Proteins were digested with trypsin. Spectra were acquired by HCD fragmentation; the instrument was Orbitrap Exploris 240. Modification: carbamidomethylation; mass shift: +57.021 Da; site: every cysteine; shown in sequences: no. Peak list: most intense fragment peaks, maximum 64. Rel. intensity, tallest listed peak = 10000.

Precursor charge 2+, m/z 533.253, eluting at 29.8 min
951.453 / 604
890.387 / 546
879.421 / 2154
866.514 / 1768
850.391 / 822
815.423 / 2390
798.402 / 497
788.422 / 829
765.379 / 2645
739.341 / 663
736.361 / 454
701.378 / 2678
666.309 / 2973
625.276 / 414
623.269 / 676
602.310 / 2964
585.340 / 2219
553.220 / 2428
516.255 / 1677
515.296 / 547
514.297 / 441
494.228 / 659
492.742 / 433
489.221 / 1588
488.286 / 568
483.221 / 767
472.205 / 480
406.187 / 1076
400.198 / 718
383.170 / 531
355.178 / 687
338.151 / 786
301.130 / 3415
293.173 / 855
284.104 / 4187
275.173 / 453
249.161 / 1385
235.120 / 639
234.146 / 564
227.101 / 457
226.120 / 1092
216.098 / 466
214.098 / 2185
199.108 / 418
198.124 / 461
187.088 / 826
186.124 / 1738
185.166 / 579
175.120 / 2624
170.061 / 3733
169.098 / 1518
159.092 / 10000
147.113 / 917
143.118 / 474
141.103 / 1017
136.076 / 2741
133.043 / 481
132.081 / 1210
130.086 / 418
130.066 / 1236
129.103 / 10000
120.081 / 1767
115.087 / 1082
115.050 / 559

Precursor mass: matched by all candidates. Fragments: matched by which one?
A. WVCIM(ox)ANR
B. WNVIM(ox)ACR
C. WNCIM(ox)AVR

B (WNVIM(ox)ACR). b and y ions that find a matching peak: 2 for A, 8 for B and 4 for C.

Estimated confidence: almost certain
Assignments: 133.043 Imm-C(cam) | 159.092 Imm-W | 175.120 y1 | 284.104 b2-NH3 | 301.130 b2 | 383.170 b3-NH3 | 400.198 b3 | 406.187 y3 | 553.220 y4 | 602.310 y5-CH4SO | 666.309 y5 | 701.378 y6-CH4SO | 765.379 y6 | 815.423 y7-CH4SO | 879.421 y7